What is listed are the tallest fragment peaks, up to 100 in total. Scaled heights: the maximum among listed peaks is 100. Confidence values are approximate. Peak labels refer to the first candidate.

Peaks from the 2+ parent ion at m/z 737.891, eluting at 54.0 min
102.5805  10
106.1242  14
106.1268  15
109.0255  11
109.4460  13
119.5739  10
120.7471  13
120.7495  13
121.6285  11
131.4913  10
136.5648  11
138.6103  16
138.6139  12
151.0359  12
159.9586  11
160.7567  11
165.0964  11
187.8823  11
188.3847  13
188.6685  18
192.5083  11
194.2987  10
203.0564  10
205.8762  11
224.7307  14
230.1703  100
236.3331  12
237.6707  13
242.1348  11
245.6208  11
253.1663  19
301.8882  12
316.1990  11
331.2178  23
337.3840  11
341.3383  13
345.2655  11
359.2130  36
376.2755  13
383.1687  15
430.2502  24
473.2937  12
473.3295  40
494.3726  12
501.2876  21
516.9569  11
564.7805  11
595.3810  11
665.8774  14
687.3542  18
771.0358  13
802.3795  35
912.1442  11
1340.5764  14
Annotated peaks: 230.1703 = whole tag, 331.2178 = a1, 359.2130 = b1, 376.2755 = y1, 430.2502 = b2, 473.2937 = a3, 473.3295 = y2, 501.2876 = b3, 687.3542 = b5, 802.3795 = b6
Proposed sequence: [+229.1629]-EAAADDAEPK[+229.1629] [very high, 99%]
Intensity explained: 37%
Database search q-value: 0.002
Source protein: Protein penguin (peng, O61345)
Position in protein: 605-614
Organism: Drosophila melanogaster
Measured neutral mass: 1473.767 Da
Order taken from the database: A4-D5, A7-E8

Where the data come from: This sample is of Drosophila melanogaster origin. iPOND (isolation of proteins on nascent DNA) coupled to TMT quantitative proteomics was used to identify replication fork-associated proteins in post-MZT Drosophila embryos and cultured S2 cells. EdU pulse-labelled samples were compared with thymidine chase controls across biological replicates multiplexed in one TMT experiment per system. Sample details: material: whole embryos; time: 3-5 h after egg laying (post-MZT); extract: iPOND streptavidin pull-down of EdU-labelled nascent chromatin; multiplexed conditions: EdU pulse and thymidine chase replicates. Cleavage enzyme: trypsin. Fragmentation method: HCD.